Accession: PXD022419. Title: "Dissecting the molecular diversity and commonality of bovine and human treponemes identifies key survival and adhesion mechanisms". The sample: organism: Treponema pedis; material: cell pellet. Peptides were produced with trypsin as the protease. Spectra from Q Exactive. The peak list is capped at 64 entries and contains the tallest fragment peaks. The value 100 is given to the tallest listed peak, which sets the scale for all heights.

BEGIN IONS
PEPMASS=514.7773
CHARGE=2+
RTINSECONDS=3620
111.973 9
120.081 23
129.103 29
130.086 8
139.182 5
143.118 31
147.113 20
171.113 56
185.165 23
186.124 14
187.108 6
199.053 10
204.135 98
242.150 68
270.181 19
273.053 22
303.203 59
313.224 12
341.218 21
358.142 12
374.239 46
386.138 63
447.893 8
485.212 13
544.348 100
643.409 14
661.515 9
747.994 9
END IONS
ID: C(+39.99)ELVAVAVGK
Probability: 0.75
Other contenders: none close
Measured neutral mass: 1027.540 Da
What each peak is:
544.348 → y6
204.135 → y2
242.150 → int. AVA
386.138 → b3
303.203 → y3
171.113 → int. VA
374.239 → y4
143.118 → int. VA-CO
129.103 → y1-H2O
273.053 → b2
341.218 → int. VAVA
147.113 → y1
270.181 → int. VAV
186.124 → y2-H2O
643.409 → y7
358.142 → a3
130.086 → y1-NH3
187.108 → y2-NH3